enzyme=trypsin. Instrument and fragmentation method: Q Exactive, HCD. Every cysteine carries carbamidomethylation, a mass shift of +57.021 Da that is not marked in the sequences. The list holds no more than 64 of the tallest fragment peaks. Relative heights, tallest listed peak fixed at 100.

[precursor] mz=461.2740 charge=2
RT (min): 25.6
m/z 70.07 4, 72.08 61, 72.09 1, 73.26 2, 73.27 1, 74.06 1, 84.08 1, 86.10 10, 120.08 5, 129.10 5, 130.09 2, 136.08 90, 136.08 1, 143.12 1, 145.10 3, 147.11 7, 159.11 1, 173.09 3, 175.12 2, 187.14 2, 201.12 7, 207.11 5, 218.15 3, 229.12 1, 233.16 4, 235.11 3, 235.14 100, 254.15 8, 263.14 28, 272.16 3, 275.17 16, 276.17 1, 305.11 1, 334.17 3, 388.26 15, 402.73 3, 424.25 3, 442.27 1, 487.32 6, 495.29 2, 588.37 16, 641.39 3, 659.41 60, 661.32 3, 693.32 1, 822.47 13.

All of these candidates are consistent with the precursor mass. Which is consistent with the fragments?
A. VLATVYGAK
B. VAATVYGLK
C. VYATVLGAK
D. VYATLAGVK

Select C (VYATVLGAK). Matching the b and y ions to the spectrum gives 4 for A, 3 for B, 10 for C and 7 for D.

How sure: almost certain
Ions assigned:
immonium V 72.08
immonium T 74.06
immonium K-NH3 84.08
immonium L/I 86.10
y1-H2O 129.10
y1-NH3 130.09
immonium Y 136.08
internal AT-CO 145.10
y1 147.11
internal AT 173.09
y2-NH3 201.12
internal YA-CO 207.11
y2 218.15
internal YA 235.11
a2 235.14
internal ATV-H2O 254.15
b2 263.14
internal ATV 272.16
y3 275.17
b3 334.17
y4 388.26
y8-H2O^2+ 402.73
y5 487.32
y6 588.37
y7-H2O 641.39
y7 659.41
y8 822.47